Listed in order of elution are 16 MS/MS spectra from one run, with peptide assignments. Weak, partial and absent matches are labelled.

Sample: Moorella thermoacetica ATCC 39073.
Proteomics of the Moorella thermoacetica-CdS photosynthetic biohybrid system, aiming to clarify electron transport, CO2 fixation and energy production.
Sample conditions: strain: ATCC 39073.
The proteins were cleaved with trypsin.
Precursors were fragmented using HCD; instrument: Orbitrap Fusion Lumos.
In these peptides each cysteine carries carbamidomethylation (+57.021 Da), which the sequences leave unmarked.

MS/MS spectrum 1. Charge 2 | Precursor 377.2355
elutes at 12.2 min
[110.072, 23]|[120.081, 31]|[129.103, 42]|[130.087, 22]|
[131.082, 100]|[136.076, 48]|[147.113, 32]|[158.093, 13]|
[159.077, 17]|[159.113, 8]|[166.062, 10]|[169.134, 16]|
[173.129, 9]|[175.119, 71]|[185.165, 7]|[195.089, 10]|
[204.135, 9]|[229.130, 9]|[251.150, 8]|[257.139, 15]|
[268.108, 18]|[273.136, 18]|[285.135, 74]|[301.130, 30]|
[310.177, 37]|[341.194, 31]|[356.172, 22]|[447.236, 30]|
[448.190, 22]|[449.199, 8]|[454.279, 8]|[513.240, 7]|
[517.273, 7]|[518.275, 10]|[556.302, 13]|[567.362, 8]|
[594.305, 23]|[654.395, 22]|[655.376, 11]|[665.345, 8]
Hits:
1) VSLIHGK | almost certain, 99%
Explained intensity: 23% | Bonds covered: 6 of 6
Identified fragments: H immonium 110.072, y1-18 129.103, y1-17 130.087, y1 147.113, a2 159.113, y2 204.135, y3 341.194, y4 454.279, y5 567.362, y6 654.395

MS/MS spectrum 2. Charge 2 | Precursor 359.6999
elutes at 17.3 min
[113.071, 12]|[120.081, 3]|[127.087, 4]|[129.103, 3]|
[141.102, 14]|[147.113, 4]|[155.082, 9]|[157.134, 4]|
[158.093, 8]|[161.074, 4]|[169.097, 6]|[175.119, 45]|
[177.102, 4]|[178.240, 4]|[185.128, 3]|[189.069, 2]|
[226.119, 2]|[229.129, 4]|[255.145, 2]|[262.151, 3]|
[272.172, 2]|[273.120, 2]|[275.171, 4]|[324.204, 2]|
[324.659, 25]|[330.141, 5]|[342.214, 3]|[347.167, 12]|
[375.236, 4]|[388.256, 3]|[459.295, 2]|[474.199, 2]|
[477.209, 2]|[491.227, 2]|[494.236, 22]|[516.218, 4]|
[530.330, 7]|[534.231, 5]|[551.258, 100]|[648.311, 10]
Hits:
1) GMAALGAK | highly likely, 90%
Explained intensity: 8% | Bonds covered: 5 of 7 | From protein: UDP-N-acetylglucosamine 1-carboxyvinyltransferase (murA, Q2RFY2) | Organism: Moorella thermoacetica
Identified fragments: y1-18 129.103, y1 147.113, a2 161.074, b2 189.069, y3 275.171, y4 388.256, y5 459.295, y6 530.330
Another precursor seems to contribute: APGFGDR (2+, m/z 360.18): b2 169.097, y1 175.119, b3 226.119, y3 347.167, y4 494.236, y5 551.258, y6 648.311

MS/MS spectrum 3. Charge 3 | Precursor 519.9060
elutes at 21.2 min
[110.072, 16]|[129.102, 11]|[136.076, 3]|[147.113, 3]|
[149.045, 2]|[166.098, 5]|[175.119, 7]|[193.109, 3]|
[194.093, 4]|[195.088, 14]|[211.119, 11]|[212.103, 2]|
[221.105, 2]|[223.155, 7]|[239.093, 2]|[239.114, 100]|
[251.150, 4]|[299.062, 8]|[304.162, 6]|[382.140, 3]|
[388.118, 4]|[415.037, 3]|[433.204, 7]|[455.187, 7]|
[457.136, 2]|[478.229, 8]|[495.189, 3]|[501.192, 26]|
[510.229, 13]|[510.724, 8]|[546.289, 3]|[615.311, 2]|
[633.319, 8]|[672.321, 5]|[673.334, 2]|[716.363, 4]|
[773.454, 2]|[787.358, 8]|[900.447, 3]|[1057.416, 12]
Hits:
1) MGAIKPGGSTCYCR | about even, 60%
Identified fragments: Y immonium 136.076, y1 175.119, b5^2 251.150, b10 900.447, y9 1057.416

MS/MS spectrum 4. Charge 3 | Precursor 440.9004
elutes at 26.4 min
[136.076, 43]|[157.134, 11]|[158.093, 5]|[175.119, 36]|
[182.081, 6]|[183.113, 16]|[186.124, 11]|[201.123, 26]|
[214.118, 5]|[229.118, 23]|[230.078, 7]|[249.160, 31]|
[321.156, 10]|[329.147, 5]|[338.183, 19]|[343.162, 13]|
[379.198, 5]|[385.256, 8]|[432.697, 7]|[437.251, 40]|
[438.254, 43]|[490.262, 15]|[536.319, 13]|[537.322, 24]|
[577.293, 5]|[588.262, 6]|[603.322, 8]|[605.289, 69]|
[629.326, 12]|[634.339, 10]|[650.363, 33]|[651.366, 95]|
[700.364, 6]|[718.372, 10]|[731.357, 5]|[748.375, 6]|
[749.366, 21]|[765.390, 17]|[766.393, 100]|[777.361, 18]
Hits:
1) RPGMYIGNTGVR | highly likely, 90%
Explained intensity: 23% | Bonds covered: 3 of 11
Identified fragments: Y immonium 136.076, y1-17 158.093, y1 175.119, b7-18^2 379.198, a5 577.293, b5-17 588.262, y6 603.322, b5 605.289, b6-18 700.364, b6 718.372
Another precursor seems to contribute: LDNVVYR (2+, m/z 439.74): b2 229.118, y2 338.183, b3 343.162, y3 437.251, y4 536.319, y5 650.363, y6 765.390

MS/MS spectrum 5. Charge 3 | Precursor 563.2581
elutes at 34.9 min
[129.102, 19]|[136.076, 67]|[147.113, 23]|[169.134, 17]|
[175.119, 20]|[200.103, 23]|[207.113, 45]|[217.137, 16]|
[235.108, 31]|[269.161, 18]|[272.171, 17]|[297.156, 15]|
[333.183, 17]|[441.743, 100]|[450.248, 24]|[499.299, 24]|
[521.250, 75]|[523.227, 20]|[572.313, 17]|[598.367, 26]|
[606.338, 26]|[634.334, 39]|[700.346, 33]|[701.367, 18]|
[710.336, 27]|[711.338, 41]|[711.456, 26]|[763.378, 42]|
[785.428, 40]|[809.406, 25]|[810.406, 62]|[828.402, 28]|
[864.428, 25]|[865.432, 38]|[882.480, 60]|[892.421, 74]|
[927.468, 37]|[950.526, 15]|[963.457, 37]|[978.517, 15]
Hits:
1) EEVEHAEEEGVQFR | highly likely, 90%
Explained intensity: 7% | Bonds covered: 4 of 13
Identified fragments: y1 175.119, y3 450.248, y5 606.338, y7 864.428
Another precursor seems to contribute: YAEEIGMGTR (2+, m/z 563.77): b2 235.108, y5 521.250, y6 634.334, y7 763.378, y8 892.421, y9 963.457

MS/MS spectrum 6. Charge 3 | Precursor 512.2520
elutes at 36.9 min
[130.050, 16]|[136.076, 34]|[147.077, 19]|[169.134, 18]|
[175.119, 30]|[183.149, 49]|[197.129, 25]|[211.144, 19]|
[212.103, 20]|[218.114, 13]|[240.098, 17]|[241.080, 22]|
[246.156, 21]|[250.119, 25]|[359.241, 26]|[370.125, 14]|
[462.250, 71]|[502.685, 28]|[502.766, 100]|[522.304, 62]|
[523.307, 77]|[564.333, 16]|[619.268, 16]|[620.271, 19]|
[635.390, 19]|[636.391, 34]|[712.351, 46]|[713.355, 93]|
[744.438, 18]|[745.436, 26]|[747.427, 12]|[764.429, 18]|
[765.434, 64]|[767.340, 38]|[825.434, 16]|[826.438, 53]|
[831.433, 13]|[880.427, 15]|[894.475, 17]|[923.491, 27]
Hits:
1) AALGMEMGEEVNRK | about even, 60%
Identified fragments: y7 831.433
Another precursor seems to contribute: QEEIYLAR (2+, m/z 511.27): y1 175.119, y2 246.156, y3 359.241, y4 522.304, y5 635.390, y6 764.429

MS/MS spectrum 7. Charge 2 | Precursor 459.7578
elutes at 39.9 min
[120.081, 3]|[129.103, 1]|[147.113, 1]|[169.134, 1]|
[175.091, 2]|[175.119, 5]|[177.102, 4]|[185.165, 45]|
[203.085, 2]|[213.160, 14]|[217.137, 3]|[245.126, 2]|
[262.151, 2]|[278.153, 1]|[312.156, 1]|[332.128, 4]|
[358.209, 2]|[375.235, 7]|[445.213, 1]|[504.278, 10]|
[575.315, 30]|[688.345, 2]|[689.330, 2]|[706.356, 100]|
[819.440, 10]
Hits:
1) VIMAELSR | almost certain, 99%
Explained intensity: 94% | Bonds covered: 7 of 7
Identified fragments: int MA-28 175.091, y1 175.119, a2 185.165, int MA 203.085, b2 213.160, y2-17 245.126, y2 262.151, int MAE 332.128, y3-17 358.209, y3 375.235, int IMAE 445.213, y4 504.278, y5 575.315, y6-18 688.345, y6-17 689.330, y6 706.356, y7 819.440

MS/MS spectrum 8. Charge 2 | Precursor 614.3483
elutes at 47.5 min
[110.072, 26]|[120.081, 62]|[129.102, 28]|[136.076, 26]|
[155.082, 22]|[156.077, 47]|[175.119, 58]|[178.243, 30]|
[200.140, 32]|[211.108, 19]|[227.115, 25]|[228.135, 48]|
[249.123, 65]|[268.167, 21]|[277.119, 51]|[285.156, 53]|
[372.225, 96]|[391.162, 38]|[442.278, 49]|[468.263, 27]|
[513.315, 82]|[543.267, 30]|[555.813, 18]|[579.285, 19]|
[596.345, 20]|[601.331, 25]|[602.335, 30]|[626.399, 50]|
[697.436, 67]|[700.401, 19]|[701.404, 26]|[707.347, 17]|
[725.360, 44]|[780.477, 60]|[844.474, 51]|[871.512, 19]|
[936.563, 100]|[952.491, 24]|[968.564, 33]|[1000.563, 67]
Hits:
1) VQGVM(+15.99)AIAPLGR | almost certain, 99%
Explained intensity: 47% | Bonds covered: 8 of 11
Identified fragments: y1 175.119, a2 200.140, b2-17 211.108, b2 228.135, int PLG 268.167, b3 285.156, y4 442.278, y5 513.315, y6 626.399, y7 697.436, y8-64 780.477, y8 844.474, y10-64 936.563, y10 1000.563

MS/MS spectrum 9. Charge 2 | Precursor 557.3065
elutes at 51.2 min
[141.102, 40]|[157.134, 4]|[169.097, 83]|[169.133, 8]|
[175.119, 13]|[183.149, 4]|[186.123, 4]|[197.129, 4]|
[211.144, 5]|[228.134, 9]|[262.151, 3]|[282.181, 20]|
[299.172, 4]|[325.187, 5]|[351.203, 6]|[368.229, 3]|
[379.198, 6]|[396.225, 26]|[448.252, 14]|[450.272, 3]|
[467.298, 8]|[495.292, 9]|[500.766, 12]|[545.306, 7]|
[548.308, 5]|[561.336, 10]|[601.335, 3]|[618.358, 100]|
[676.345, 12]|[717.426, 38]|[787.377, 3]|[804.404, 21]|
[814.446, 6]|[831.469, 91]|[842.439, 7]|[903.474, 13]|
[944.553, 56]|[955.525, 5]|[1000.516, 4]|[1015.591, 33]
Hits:
1) LPVQMAIADR | highly likely, 90%
Explained intensity: 13% | Bonds covered: 6 of 9
Identified fragments: y1 175.119, a2 183.149, b2 211.144, y9^2 500.766, y5 545.306, precursor-18^2 548.308, y6 676.345, y7-17 787.377, y7 804.404, y8 903.474

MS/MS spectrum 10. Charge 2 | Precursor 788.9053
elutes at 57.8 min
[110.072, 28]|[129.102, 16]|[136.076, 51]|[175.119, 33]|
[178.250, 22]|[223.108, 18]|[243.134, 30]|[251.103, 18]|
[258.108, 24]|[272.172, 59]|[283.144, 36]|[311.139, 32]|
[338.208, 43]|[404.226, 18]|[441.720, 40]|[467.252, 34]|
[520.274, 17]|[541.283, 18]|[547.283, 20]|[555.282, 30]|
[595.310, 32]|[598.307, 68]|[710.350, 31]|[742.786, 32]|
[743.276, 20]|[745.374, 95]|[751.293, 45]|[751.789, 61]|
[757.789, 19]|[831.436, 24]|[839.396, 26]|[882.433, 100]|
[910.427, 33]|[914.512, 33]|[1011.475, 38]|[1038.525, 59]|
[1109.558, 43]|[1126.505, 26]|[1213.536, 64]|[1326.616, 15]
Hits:
1) AGEYLEPLHAVYSK | about even, 60%
Identified fragments: H immonium 110.072, y1-18 129.102, Y immonium 136.076, b3 258.108, y8 914.512
Another precursor seems to contribute: YSISDTAEYGDVTR (2+, m/z 788.86): y1 175.119, b2 251.103, y5 547.283, y6 710.350, y8 910.427, y9 1011.475, y10 1126.505, y11 1213.536, y12 1326.616

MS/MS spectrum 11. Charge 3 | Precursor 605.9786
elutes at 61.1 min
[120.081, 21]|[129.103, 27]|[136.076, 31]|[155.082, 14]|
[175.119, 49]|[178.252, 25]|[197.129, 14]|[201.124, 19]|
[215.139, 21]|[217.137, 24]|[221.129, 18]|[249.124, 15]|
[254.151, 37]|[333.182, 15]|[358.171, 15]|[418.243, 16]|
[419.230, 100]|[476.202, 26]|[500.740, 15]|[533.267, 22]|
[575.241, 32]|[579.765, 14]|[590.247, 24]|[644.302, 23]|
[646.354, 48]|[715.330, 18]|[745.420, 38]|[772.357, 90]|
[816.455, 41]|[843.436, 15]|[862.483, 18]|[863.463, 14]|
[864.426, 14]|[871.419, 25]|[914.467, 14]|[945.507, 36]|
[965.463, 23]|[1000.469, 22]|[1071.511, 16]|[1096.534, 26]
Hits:
1) RDDGSLAGVEAVIDKDR | almost certain, 99%
Explained intensity: 47% | Bonds covered: 10 of 16
Identified fragments: y1 175.119, int SL 201.124, b7^2 358.171, y3 418.243, b10^2 500.740, y4 533.267, b6 644.302, y5 646.354, b7 715.330, y6 745.420, b8 772.357, y7 816.455, a9 843.436, b9 871.419, y8 945.507, b10 1000.469, b11 1071.511

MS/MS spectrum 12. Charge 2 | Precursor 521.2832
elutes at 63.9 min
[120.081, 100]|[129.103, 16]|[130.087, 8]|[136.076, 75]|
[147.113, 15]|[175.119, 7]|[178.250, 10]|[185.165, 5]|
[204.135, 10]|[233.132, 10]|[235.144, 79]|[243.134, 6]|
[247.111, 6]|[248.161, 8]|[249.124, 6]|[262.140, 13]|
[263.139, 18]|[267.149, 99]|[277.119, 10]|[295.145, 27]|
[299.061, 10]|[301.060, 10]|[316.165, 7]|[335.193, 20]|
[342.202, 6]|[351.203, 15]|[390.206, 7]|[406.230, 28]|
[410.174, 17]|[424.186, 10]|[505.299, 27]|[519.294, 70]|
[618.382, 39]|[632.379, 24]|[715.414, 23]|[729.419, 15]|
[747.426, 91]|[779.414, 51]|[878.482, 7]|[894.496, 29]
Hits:
1) FFELVASTK | almost certain, 99%
Explained intensity: 55% | Bonds covered: 8 of 8
Identified fragments: F immonium 120.081, y1-18 129.103, y1-17 130.087, y1 147.113, int EL 243.134, y2 248.161, int FE-28 249.124, a2 267.149, int FE 277.119, b2 295.145, y3 335.193, int ELV 342.202, int FEL 390.206, y4 406.230, b3 424.186, y5 505.299, y6 618.382, y7-18 729.419, y7 747.426, y8 894.496
Another precursor seems to contribute: YVM(+15.99)LPAFGK (2+, m/z 521.28): y2 204.135, b2 263.139, y3 351.203, b3 410.174, y5 519.294, y6 632.379, y7 779.414, y8 878.482

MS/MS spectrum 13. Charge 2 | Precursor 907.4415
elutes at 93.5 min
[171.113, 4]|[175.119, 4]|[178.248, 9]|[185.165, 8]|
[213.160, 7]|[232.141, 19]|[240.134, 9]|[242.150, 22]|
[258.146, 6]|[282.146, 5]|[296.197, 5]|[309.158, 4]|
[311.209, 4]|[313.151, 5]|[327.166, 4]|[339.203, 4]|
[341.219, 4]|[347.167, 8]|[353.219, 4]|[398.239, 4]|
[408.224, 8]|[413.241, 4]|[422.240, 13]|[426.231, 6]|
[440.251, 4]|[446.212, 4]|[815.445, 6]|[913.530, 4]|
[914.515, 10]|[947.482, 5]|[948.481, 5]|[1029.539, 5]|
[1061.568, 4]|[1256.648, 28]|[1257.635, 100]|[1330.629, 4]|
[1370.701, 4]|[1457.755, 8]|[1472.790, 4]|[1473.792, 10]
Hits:
1) VLEAAEEYDLLEEYK | about even, 60%
Identified fragments: a2 185.165, b2 213.160, b4 413.241, y10 1330.629

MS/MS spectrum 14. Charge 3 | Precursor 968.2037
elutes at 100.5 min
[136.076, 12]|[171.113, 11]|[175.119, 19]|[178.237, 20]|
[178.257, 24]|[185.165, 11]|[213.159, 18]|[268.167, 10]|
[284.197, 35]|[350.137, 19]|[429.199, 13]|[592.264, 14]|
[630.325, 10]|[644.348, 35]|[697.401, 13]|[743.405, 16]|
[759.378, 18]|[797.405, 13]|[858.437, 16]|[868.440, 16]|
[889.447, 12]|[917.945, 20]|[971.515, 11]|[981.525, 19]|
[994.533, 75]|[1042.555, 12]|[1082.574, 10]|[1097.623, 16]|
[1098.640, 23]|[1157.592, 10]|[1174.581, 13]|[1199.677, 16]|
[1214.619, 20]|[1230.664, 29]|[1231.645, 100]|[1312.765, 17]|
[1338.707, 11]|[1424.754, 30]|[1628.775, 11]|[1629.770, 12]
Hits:
1) VLAIPDDKEIVAITPLGYPAESPVAAPR | highly likely, 90%
Explained intensity: 34% | Bonds covered: 9 of 27
Identified fragments: Y immonium 136.076, y1 175.119, a2 185.165, b2 213.159, int PLG 268.167, b3 284.197, y7 697.401, b9 981.525, y10 994.533, y11 1157.592, y12 1214.619, y14 1424.754

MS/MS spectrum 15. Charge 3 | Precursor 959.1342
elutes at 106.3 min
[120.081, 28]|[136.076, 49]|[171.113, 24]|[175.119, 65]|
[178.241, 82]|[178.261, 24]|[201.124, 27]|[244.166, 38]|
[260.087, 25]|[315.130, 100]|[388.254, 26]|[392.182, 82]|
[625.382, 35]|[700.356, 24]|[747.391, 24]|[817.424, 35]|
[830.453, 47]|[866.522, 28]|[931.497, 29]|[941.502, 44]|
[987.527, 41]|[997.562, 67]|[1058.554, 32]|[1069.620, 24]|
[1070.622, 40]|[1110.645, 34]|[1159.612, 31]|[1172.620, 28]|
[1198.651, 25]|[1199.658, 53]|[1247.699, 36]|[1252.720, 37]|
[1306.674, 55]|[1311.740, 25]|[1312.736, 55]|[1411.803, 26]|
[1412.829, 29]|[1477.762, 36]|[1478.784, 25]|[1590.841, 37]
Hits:
1) SNGM(+15.99)PTYNFATVVDDHLMQISHIIR | highly likely, 90%
Explained intensity: 24% | Bonds covered: 7 of 24 | From protein: Glutamate--tRNA ligase (gltX1, A0A1J5P4G2) | Organism: Neomoorella thermoacetica
Identified fragments: F immonium 120.081, Y immonium 136.076, y1 175.119, y5 625.382, y7 866.522, y8 997.562, y9 1110.645, y10 1247.699, y12 1477.762

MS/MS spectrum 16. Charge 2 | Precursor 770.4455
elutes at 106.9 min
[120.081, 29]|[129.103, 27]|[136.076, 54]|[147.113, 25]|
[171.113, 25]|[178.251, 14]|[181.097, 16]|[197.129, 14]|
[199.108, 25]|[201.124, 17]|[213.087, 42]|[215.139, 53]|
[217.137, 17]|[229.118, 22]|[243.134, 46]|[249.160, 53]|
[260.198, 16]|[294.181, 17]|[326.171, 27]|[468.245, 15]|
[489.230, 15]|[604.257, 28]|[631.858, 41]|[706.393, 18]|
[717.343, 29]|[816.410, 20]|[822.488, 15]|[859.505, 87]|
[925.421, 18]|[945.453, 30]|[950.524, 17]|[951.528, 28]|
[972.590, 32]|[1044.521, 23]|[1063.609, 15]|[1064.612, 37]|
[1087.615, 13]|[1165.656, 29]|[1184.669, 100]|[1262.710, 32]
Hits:
1) ELLPDLPLVVEFR | highly likely, 90%
Explained intensity: 33% | Bonds covered: 5 of 12
Identified fragments: F immonium 120.081, a2 215.139, b2 243.134, int LPD 326.171, y7 859.505, y8 972.590, y9 1087.615, y10 1184.669